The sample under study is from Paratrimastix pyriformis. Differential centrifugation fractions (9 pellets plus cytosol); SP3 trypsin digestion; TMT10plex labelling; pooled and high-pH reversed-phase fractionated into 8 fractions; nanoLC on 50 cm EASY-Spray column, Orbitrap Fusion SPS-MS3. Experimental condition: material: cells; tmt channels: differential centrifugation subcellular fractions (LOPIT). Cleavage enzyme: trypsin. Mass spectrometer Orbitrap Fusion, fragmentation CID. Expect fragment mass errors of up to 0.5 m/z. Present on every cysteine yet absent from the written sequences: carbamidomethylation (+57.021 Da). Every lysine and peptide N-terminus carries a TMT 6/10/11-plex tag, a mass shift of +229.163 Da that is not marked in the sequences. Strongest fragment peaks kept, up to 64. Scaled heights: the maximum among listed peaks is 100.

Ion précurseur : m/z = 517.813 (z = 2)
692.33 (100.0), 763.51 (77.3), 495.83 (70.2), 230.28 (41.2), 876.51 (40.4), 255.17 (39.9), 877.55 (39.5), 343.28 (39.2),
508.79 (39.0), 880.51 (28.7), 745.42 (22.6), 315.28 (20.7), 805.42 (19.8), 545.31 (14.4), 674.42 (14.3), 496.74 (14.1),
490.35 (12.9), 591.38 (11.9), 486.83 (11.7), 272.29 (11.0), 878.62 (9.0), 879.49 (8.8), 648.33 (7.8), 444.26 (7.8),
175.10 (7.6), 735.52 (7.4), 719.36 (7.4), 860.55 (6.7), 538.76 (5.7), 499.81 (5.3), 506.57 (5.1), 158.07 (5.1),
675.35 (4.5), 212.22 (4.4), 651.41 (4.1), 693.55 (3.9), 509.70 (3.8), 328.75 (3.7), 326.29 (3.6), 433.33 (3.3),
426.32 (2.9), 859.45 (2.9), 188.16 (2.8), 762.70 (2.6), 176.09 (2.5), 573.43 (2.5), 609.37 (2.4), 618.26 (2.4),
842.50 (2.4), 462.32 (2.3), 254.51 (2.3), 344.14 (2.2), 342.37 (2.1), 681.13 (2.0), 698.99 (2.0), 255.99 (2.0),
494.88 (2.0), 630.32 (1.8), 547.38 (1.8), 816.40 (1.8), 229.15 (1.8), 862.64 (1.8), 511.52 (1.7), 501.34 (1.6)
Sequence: IFTTAPR - firm
Modifications: only the fixed ones; Chemical formula: C45[13C]4H80N11[15N]O12; Monoisotopic mass: 1033.6123 Da; Explained intensity: 54%; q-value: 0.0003; Observed mass: 1033.611 Da
Peak assignments:
y1	175.10
y2	272.29
y4	444.26
y5	545.31
y6	692.33
b2	490.35
b3	591.38
b5	763.51
b6	860.55
y1-NH3	158.07
y2-NH3	255.17
y3-NH3	326.29
y4-H2O	426.32
b3-H2O	573.43
b5-H2O	745.42
b6-H2O	842.50
a1	315.28
a2	462.32
a5	735.52
b1 or y3	343.28
b4-H2O or y6-H2O	674.42
precursor-H2O^2	508.79